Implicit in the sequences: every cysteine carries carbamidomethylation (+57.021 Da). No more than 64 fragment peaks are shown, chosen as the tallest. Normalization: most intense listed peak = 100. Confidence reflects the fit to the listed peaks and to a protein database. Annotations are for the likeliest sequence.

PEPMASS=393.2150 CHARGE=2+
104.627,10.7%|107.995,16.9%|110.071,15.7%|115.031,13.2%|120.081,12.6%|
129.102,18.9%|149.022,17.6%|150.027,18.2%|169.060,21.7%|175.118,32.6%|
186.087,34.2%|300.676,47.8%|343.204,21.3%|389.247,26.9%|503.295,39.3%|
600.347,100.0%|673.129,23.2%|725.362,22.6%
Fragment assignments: [(175.118, "y1 +R"), (389.247, "y3 +LT"), (503.295, "y4 +N"), (600.347, "y5 +P"), (300.676, "y5^2+"), (186.087, "b2 +AN"), (169.060, "b2-NH3")]
Suggested sequence: ANPNLTR [98%]
Modifications: none; Molecular formula: C32H56N12O11; Theoretical neutral mass: 784.4192 Da; Share of listed intensity explained: 61%; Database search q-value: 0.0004; Protein: Transcriptional regulator, TetR family (VC_1741, Q9KRA1); Location: 162-168

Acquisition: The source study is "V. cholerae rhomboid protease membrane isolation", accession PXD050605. The biological material was derived from Vibrio cholerae O1 biovar El Tor str. N16961. Sample details: strain: N16961; material: membrane fraction; fraction: gel band 10. Proteins were subjected to digestion with trypsin. Instrument used: Orbitrap Fusion Lumos.